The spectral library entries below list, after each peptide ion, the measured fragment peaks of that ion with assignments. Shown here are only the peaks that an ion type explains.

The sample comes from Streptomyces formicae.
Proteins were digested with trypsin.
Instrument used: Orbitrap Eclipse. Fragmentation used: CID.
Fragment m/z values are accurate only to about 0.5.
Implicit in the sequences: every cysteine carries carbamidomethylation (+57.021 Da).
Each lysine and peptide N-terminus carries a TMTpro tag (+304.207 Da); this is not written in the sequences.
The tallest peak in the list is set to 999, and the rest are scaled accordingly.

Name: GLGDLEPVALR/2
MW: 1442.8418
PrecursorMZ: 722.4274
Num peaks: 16
475.32 121 b2
555.36 734 y5
647.37 919 b4
648.39 125 b4 iso1
713.49 234 prec-H2O++
760.47 104 b5
797.50 999 y7
798.44 97 y7 iso1
889.47 989 b6
890.43 105 b6 iso1
969.54 234 y9
1082.62 78 y10
1085.64 109 b8
1139.55 76 b9-NH3
1156.58 94 b9
1269.67 163 b10
Est. probability: 99%

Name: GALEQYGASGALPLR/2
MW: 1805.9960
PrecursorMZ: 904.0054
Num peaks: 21
385.30 284 y3
433.25 368 b2
546.45 323 b3
675.42 729 b4
713.43 281 y7
803.49 501 b5
841.51 644 y9
895.09 499 prec-H2O++
966.55 455 b6
1004.63 623 y10
1023.58 177 b7
1094.56 336 b8
1132.59 841 y11
1181.65 216 b9
1261.62 759 y12
1309.70 417 b11
1374.73 604 y13
1422.70 999 b12
1423.65 181 b12 iso1
1445.76 355 y14
1632.77 194 b14
Est. probability: 99%

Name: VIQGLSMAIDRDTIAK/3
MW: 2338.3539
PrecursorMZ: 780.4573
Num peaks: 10
451.30 741 y1
504.42 798 y2-H2O or y6++
600.35 455 b9-H2O++
719.79 503 y10++
736.42 411 y4
745.36 635 b11++
762.78 438 y11++
802.40 410 b12++
847.92 418 y13++
968.49 999 y15++
Est. probability: 99%